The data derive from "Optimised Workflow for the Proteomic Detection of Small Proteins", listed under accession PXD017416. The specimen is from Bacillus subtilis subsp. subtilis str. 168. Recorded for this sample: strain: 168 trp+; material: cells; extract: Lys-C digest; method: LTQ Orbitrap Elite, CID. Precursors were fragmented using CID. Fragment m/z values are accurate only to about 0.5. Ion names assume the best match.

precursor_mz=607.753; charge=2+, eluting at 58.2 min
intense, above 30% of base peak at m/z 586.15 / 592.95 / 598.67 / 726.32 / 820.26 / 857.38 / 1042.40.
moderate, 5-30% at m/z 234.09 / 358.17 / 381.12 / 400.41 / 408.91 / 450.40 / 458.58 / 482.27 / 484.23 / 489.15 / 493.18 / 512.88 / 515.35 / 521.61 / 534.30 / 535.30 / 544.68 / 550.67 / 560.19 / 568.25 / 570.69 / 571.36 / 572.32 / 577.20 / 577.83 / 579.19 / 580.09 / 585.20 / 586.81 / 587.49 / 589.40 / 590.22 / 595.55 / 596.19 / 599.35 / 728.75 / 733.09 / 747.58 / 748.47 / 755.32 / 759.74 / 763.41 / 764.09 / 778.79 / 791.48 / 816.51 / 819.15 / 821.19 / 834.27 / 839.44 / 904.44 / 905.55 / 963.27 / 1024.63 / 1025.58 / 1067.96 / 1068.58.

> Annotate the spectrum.
y9 = 1042.40, b5-18 = 586.15, y7 = 857.38, y6 = 726.32, prec-18^2+ = 598.67, y4 = 482.27, b3 = 358.17, b8-18 = 963.27, b4 = 489.15, y2 = 234.09, y3 = 381.12, y8^2+ = 493.18, b6 = 733.09, b9 = 1068.58, y8-18^2+ = 484.23, b7 = 834.27

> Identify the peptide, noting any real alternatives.
[Carbamyl]-EGQMDETFSK
Match confidence: 0.90
Runners-up: nothing close

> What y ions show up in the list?
y2, y3, y4, y6, y7, y8 and y9.

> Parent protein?
Foldase protein PrsA (prsA, P24327), residues 188 to 197.

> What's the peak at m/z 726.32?
mz=726.32; ion=y6; description=the last 6 residues (DETFSK), charge 1+